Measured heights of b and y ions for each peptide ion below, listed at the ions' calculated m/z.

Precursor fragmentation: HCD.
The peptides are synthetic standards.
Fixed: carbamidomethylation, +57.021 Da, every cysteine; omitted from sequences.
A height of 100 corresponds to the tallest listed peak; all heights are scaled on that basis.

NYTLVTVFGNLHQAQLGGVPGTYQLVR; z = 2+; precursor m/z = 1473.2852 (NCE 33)
175.119 ... 22 = y(1)
274.187 ... 5 = y(2)
278.114 ... 40 = b(2)
379.161 ... 25 = b(3)
387.271 ... 4 = y(3)
492.245 ... 10 = b(4)
515.330 ... 6 = y(4)
591.314 ... 9 = b(5)
678.393 ... 4 = y(5)
692.361 ... 8 = b(6)
791.430 ... 5 = b(7)
836.462 ... 5 = y(7)
862.466 ... 4 = y(16)²⁺
933.515 ... 100 = y(8)
1032.584 ... 9 = y(9)
1078.074 ... 3 = y(20)²⁺
1089.605 ... 16 = y(10)
1146.627 ... 40 = y(11)
1178.132 ... 4 = y(22)²⁺
1222.647 ... 6 = b(11)
1227.666 ... 4 = y(23)²⁺
1259.711 ... 26 = y(12)
1359.706 ... 7 = b(12)
1387.769 ... 21 = y(13)
1458.806 ... 41 = y(14)
1487.764 ... 8 = b(13)
1558.801 ... 4 = b(14)
1586.865 ... 25 = y(15)
1686.860 ... 4 = b(15)
1723.924 ... 27 = y(16)
1837.008 ... 7 = y(17)
1951.051 ... 3 = y(18)

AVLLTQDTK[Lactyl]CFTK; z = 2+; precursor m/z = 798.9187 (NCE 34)
147.113 ... 29 = y(1)
171.113 ... 100 = b(2)
248.160 ... 17 = y(2)
284.197 ... 98 = b(3)
395.229 ... 18 = y(3)
397.281 ... 6 = b(4)
1099.509 ... 22 = y(8)

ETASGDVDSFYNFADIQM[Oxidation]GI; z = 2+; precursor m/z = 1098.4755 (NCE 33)
132.102 ... 7 = y(1)
189.123 ... 22 = y(2)
231.098 ... 10 = b(2)
302.135 ... 9 = b(3)
336.159 ... 100 = y(3)
464.217 ... 46 = y(4)
561.215 ... 21 = b(6)
577.301 ... 6 = y(5)
660.284 ... 12 = b(7)
763.365 ... 4 = y(7)
775.310 ... 12 = b(8)
862.342 ... 8 = b(9)
1009.411 ... 13 = b(10)
1172.474 ... 4 = b(11)
1286.517 ... 8 = b(12)
1433.586 ... 4 = b(13)

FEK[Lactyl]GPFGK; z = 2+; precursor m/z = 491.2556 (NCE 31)
147.113 ... 23 = y(1)
204.134 ... 41 = y(2)
277.118 ... 31 = b(2)
351.203 ... 18 = y(3)
353.200 ... 8 = y(6)²⁺
417.721 ... 5 = y(7)²⁺
448.255 ... 40 = y(4)
477.234 ... 15 = b(3)
505.277 ... 67 = y(5)
534.256 ... 3 = b(4)
631.309 ... 1 = b(5)
705.393 ... 100 = y(6)
778.377 ... 1 = b(6)
834.436 ... 37 = y(7)

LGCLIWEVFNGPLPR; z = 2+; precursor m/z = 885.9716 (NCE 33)
171.113 ... 4 = b(2)
175.119 ... 6 = y(1)
272.172 ... 13 = y(2)
331.143 ... 67 = b(3)
444.228 ... 19 = b(4)
482.309 ... 4 = y(4)
539.330 ... 11 = y(5)
557.312 ... 3 = b(5)
653.373 ... 9 = y(6)
743.391 ... 2 = b(6)
800.441 ... 25 = y(7)
872.433 ... 3 = b(7)
899.510 ... 27 = y(8)
1028.552 ... 38 = y(9)
1214.632 ... 100 = y(10)
1327.716 ... 29 = y(11)
1440.800 ... 8 = y(12)

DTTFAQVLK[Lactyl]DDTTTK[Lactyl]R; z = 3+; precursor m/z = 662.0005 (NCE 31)
175.119 ... 97 = y(1)
217.082 ... 15 = b(2)
318.130 ... 6 = b(3)
339.693 ... 2 = y(5)²⁺
465.198 ... 10 = b(4)
476.283 ... 28 = y(3)
536.235 ... 12 = b(5)
577.330 ... 42 = y(4)
611.320 ... 16 = y(9)²⁺
660.854 ... 6 = y(10)²⁺
664.294 ... 6 = b(6)
678.378 ... 46 = y(5)
724.883 ... 2 = y(11)²⁺
763.362 ... 30 = b(7)
908.432 ... 100 = y(7)
1108.548 ... 32 = y(8)
1221.632 ... 14 = y(9)
1320.701 ... 2 = y(10)

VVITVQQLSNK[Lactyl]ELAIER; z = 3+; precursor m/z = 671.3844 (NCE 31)
175.119 ... 100 = y(1)
199.144 ... 47 = b(2)
209.126 ... 3 = y(3)²⁺
304.162 ... 23 = y(2)
312.228 ... 9 = b(3)
413.276 ... 11 = b(4)
417.246 ... 18 = y(3)
465.766 ... 4 = y(7)²⁺
488.283 ... 60 = y(4)
512.344 ... 6 = b(5)
601.367 ... 44 = y(5)
706.393 ... 3 = b(12)²⁺
730.409 ... 46 = y(6)
750.904 ... 10 = y(12)²⁺
768.461 ... 11 = b(7)
850.963 ... 5 = y(14)²⁺
907.505 ... 9 = y(15)²⁺
930.525 ... 17 = y(7)
1044.568 ... 23 = y(8)
1082.620 ... 1 = b(10)
1131.600 ... 47 = y(9)
1244.684 ... 19 = y(10)
1372.743 ... 1 = y(11)
1500.802 ... 4 = y(12)

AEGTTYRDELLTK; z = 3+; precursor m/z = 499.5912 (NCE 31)
147.113 ... 25 = y(1)
201.087 ... 38 = b(2)
248.160 ... 37 = y(2)
258.108 ... 5 = b(3)
361.245 ... 5 = y(3)
437.753 ... 3 = y(7)²⁺
474.329 ... 4 = y(4)
519.285 ... 5 = y(8)²⁺
569.809 ... 11 = y(9)²⁺
603.371 ... 5 = y(5)
620.333 ... 5 = y(10)²⁺
625.307 ... 1 = b(11)²⁺
648.843 ... 100 = y(11)²⁺
713.365 ... 24 = y(12)²⁺
718.398 ... 4 = y(6)
779.368 ... 1 = b(7)
874.499 ... 1 = y(7)
1023.438 ... 1 = b(9)
1037.563 ... 1 = y(8)
1136.522 ... 1 = b(10)
1138.610 ... 1 = y(9)
1239.658 ... 1 = y(10)

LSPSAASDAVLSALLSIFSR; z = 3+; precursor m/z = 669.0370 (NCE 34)
175.119 ... 9 = y(1)
201.123 ... 100 = b(2)
262.151 ... 3 = y(2)
298.176 ... 7 = b(3)
409.219 ... 13 = y(3)
522.303 ... 10 = y(4)
609.336 ... 8 = y(5)
722.420 ... 20 = y(6)
835.504 ... 11 = y(7)
902.994 ... 4 = y(18)²⁺
1170.600 ... 8 = b(13)

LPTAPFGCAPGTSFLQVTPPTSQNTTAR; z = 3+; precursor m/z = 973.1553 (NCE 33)
175.119 ... 6 = y(1)
211.144 ... 2 = b(2)
246.156 ... 1 = y(2)
312.192 ... 2 = b(3)
347.204 ... 1 = y(3)
383.229 ... 5 = b(4)
448.251 ... 1 = y(4)
488.246 ... 7 = y(9)²⁺
536.773 ... 37 = y(10)²⁺
562.294 ... 2 = y(5)
627.350 ... 2 = b(6)
690.353 ... 2 = y(6)
777.385 ... 4 = y(7)
844.402 ... 6 = b(8)
878.433 ... 5 = y(8)
915.439 ... 28 = b(9)
975.485 ... 15 = y(9)
1012.492 ... 2 = b(10)
1072.538 ... 100 = y(10)
1170.561 ... 4 = b(12)
1173.586 ... 35 = y(11)
1257.593 ... 7 = b(13)
1272.654 ... 12 = y(12)
1400.713 ... 7 = y(13)
1404.662 ... 6 = b(14)
1517.746 ... 4 = b(15)

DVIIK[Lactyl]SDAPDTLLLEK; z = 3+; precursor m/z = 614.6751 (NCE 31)
147.113 ... 65 = y(1)
215.103 ... 100 = b(2)
276.155 ... 32 = y(2)
308.207 ... 2 = y(5)²⁺
328.187 ... 46 = b(3)
389.239 ... 36 = y(3)
441.271 ... 45 = b(4)
464.771 ... 62 = y(8)²⁺
500.290 ... 33 = y(9)²⁺
502.324 ... 33 = y(4)
563.785 ... 1 = b(10)²⁺
641.387 ... 12 = b(5)
701.377 ... 10 = y(12)²⁺
716.455 ... 23 = y(6)
757.919 ... 2 = y(13)²⁺
831.482 ... 31 = y(7)
843.446 ... 17 = b(7)
914.483 ... 18 = b(8)
928.535 ... 20 = y(8)
999.572 ... 15 = y(9)
1011.536 ... 3 = b(9)
1114.599 ... 3 = y(10)
1201.631 ... 33 = y(11)

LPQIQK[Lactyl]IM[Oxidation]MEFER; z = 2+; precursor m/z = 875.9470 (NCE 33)
175.119 ... 100 = y(1)
211.144 ... 23 = b(2)
304.162 ... 33 = y(2)
339.203 ... 67 = b(3)
451.230 ... 25 = y(3)
452.287 ... 12 = b(4)
580.273 ... 12 = y(4)
580.345 ... 10 = b(5)
711.313 ... 29 = y(5)
780.461 ... 14 = b(6)
819.405 ... 27 = y(12)²⁺
858.348 ... 38 = y(6)
971.432 ... 29 = y(7)
1171.549 ... 35 = y(8)
1299.607 ... 56 = y(9)
1412.691 ... 29 = y(10)
1540.750 ... 13 = y(11)

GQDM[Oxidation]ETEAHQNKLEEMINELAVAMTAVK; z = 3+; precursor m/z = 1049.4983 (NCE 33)
147.113 ... 100 = y(1)
186.087 ... 70 = b(2)
246.181 ... 29 = y(2)
301.114 ... 57 = b(3)
317.218 ... 42 = y(3)
418.266 ... 34 = y(4)
549.307 ... 37 = y(5)
620.344 ... 83 = y(6)
719.412 ... 55 = y(7)
790.449 ... 65 = y(8)
903.533 ... 61 = y(9)
1032.576 ... 45 = y(10)
1135.088 ... 28 = y(20)²⁺
1146.619 ... 84 = y(11)
1259.703 ... 29 = y(12)
1648.828 ... 35 = y(15)

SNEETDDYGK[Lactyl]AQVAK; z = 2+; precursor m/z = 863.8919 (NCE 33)
147.113 ... 23 = y(1)
202.082 ... 85 = b(2)
218.150 ... 46 = y(2)
317.218 ... 32 = y(3)
331.125 ... 56 = b(3)
445.277 ... 29 = y(4)
460.167 ... 11 = b(4)
516.314 ... 71 = y(5)
634.312 ... 20 = y(11)²⁺
716.430 ... 20 = y(6)
763.354 ... 13 = y(13)²⁺
773.452 ... 91 = y(7)
936.515 ... 53 = y(8)
1051.542 ... 31 = y(9)
1166.569 ... 49 = y(10)
1267.616 ... 100 = y(11)
1396.659 ... 21 = y(12)
1525.702 ... 8 = y(13)